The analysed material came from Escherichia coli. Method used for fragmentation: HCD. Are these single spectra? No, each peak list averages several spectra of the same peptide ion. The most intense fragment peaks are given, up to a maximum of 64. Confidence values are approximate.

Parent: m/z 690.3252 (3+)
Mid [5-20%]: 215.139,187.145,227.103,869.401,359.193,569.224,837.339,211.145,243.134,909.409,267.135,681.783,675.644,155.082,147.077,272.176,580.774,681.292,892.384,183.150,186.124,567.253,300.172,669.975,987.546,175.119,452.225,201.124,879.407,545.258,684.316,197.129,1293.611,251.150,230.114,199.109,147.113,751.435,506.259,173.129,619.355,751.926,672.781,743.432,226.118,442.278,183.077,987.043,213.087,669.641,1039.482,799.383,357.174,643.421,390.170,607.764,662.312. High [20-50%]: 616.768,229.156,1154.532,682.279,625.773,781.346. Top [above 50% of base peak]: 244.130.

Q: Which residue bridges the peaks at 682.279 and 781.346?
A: Observed 99.067, residue mass 99.068, matched to valine (V).

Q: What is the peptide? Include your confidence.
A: IWPEYSPSSLQVDDNYR (confidence 99%)

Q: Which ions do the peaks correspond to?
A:
y1 175.119
a2 272.176
b2 300.172
y3 452.225
y4 567.253
y5 682.279
y6 781.346
y7-17 892.384
y7 909.409
y11 1293.611

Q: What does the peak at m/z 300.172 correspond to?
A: That's b2 at m/z 300.172, in other words the first 2 residues (IW), charge 1+.

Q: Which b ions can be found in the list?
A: b2.

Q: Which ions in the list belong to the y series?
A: y1, y3, y4, y5, y6, y7 and y11.